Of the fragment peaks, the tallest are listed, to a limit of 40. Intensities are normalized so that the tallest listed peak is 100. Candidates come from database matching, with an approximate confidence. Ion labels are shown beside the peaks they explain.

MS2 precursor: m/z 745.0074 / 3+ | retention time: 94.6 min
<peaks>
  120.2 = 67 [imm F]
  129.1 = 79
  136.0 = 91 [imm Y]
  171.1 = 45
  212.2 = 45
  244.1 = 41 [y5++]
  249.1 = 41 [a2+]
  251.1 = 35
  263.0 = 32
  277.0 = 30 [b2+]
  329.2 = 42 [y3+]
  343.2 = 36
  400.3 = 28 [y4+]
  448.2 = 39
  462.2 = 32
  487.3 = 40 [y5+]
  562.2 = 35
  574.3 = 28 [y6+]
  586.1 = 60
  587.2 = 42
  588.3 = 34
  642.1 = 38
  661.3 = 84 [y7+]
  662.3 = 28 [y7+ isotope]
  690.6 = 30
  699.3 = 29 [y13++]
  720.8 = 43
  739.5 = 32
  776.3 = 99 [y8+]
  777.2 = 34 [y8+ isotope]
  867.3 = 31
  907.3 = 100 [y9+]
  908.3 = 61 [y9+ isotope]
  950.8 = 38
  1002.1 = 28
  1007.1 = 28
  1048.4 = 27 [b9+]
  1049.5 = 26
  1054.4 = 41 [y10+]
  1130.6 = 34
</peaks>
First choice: IYFGQDIPNMFMDSSSAGPR (confidence 99%)
Modified residues: none
Chemical formula: C98H145N25O31S2
Calculated monoisotopic mass: 2231.9980 Da
Error: +1.1 ppm
Explained intensity: 52%
Cleavages seen: 11 of 19
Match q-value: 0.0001
Taxon: Xenopus laevis
Measured neutral mass: 2232.000 Da
Order not shown by the fragments: I1-Y2, F3-I7, P8-N9, G18-R20

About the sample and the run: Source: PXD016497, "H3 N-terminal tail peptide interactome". Material from Xenopus laevis was analysed. Sample details: material: egg extract; extract: biotinylated H3.3 N-terminal tail peptide pull-down, streptavidin beads. The sample was digested using trypsin. Recorded with HCD fragmentation (instrument: Orbitrap Fusion). MS2 resolution: low (0.5 m/z tolerance).